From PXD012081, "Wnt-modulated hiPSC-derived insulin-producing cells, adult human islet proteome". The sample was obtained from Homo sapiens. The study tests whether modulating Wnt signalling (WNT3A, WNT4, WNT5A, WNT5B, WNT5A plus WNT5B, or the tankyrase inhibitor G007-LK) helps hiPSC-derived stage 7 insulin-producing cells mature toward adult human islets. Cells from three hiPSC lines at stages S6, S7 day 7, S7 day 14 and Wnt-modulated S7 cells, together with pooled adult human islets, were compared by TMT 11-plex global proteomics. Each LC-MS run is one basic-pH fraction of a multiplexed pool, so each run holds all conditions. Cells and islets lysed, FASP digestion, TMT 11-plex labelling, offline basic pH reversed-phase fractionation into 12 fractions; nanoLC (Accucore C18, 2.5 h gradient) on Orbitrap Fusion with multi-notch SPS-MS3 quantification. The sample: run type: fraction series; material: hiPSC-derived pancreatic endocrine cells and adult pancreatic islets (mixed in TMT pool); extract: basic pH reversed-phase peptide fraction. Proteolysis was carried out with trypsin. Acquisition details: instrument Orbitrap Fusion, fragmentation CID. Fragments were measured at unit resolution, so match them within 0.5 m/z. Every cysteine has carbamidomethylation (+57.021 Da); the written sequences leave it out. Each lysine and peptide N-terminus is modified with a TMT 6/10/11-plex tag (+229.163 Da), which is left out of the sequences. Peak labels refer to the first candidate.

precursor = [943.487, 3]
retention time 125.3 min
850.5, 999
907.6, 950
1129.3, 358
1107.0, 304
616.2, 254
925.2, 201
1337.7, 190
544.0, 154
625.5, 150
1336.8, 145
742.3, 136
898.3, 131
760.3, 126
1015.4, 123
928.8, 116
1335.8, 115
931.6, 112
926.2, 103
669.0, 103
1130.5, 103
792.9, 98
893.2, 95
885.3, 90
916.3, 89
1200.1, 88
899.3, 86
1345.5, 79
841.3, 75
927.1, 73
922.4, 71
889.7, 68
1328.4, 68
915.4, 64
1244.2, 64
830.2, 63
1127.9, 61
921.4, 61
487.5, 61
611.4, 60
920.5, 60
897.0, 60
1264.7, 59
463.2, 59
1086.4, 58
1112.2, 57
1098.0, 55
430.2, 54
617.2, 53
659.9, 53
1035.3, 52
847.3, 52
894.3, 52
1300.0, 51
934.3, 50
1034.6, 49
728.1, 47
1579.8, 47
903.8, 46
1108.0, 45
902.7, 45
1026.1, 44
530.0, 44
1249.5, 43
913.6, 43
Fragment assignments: y5 = 463.2, y8 = 760.3, y9 = 847.3, y11 = 1015.4, y12 = 1129.3, y14 = 1345.5, y18^2+ = 928.8, y19^2+ = 1107.0, y21^2+ = 1200.1, y22^2+ = 1264.7, b2 = 430.2, b4 = 616.2, b6^2+ = 544.0, b7 = 1249.5, b7^2+ = 625.5, b8 = 1336.8, b8^2+ = 669.0, b10^2+ = 792.9, b11^2+ = 850.5, b12^2+ = 907.6, y19-H2O^2+ = 1098.0, b12-H2O^2+ = 898.3, b15-H2O^2+ = 1026.1, y8-H2O or b9^2+ = 742.3, b4 isotope = 617.2, y12 isotope = 1130.5
Top hit: AEADKIYSFTDNAPSPSIGGSSR (confidence 99%)
Modifications: only the fixed ones; Monoisotopic mass: 2827.4394 Da; Protein's organism: Homo sapiens; Order taken from the database: A3-D4, A13-P14, P16-I18, G19-R23